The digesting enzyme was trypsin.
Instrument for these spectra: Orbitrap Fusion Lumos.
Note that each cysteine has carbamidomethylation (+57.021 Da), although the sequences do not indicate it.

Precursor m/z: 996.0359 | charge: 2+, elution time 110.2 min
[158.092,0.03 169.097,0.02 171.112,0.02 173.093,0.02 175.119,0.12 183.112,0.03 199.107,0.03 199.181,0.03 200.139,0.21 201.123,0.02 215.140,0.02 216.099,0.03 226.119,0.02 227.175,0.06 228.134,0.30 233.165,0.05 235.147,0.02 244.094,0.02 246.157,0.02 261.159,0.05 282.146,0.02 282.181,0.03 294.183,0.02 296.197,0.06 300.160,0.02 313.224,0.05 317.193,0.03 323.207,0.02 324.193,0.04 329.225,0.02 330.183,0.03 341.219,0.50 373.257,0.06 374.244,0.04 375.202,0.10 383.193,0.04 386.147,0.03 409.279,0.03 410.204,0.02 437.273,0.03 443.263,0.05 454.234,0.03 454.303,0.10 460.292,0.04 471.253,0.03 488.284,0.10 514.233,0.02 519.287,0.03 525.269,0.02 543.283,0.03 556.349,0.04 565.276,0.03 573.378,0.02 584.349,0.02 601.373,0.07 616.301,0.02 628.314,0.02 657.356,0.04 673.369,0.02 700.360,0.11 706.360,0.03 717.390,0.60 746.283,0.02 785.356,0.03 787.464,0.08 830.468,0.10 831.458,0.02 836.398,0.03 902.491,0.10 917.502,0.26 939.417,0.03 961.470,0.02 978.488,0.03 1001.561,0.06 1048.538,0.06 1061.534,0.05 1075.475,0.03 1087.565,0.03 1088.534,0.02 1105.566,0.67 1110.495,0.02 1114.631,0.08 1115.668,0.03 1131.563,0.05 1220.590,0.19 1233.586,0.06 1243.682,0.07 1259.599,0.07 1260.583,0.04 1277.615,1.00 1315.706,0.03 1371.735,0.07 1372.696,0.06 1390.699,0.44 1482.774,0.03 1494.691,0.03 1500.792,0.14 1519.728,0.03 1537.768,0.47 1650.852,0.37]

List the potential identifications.
NLILFLGDGMSIPTTTAAR - confident

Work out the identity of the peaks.
1277.62 y13; 1105.57 y11; 717.39 y7; 341.22 b3; 1537.77 y15; 1390.70 y14; 1650.85 y16; 228.13 b2; 917.50 y9; 200.14 a2; 1220.59 y12; 175.12 y1; 700.36 y7-NH3; 454.30 b4; 830.47 y8; 1259.60 y13-H2O; 601.37 b5; 1371.74 b13; 1048.54 y10; 227.18 internal LI; 1372.70 y14-H2O; 313.22 a3; 261.16 internal LF; 233.17 internal LF-CO; 324.19 b3-NH3; 1260.58 y13-NH3; 374.24 internal ILF; 437.27 b4-NH3; 519.29 y5; 199.18 internal LI-CO; 183.11 internal SI-H2O; 158.09 y1-NH3; 1087.57 y11-H2O; 199.11 internal PT; 317.19 y3; 584.35 b5-NH3; 201.12 internal SI; 573.38 a5; 1088.53 y11-NH3; 171.11 internal LG; 323.21 b3-H2O; 246.16 y2; 173.09 internal TA

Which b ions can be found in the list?
b2, b3, b4, b5 and b13.

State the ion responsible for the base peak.
For m/z 1277.615, the assignment is y13: the last 13 residues (GDGMSIPTTTAAR), charge 1+.

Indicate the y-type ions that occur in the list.
y1, y2, y3, y5, y7, y8, y9, y10, y11, y12, y13, y14, y15 and y16.